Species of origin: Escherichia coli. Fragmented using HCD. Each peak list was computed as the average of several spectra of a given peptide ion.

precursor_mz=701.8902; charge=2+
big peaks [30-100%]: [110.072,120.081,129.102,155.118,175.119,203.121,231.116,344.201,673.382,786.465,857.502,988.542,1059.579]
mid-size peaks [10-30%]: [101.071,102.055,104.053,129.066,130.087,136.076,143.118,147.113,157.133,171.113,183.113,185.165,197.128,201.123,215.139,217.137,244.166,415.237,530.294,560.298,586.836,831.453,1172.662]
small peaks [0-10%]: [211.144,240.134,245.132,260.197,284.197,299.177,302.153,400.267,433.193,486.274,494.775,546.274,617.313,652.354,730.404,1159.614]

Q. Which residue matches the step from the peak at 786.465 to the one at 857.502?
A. The two peaks differ by 71.037; this matches alanine (A), residue mass 71.037.

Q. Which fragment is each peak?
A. 104.053 = immonium M, 129.102 = y1-H2O, 130.087 = y1-NH3, 147.113 = y1, 203.121 = a2, 217.137 = internal MI-CO, 231.116 = b2, 244.166 = y2, 245.132 = internal MI, 344.201 = b3, 400.267 = y3, 415.237 = b4, 494.775 = y8 2+, 530.294 = y9 2+, 546.274 = b5, 560.298 = y4, 586.836 = y10 2+, 617.313 = b6, 652.354 = y11 2+, 673.382 = y5, 730.404 = b7, 786.465 = y6, 857.502 = y7, 988.542 = y8, 1059.579 = y9, 1159.614 = b10, 1172.662 = y10

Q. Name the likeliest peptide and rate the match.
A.
- VMIAMALLC[+57.0215]RPK (99%)

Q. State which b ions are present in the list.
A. b2, b3, b4, b5, b6, b7 and b10.

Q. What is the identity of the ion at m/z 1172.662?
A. The peak at m/z 1172.662 is the ion y10, which here means the last 10 residues (IAMALLCRPK), charge 1+.

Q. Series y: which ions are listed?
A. y1, y2, y3, y4, y5, y6, y7, y8, y9, y10 and y11.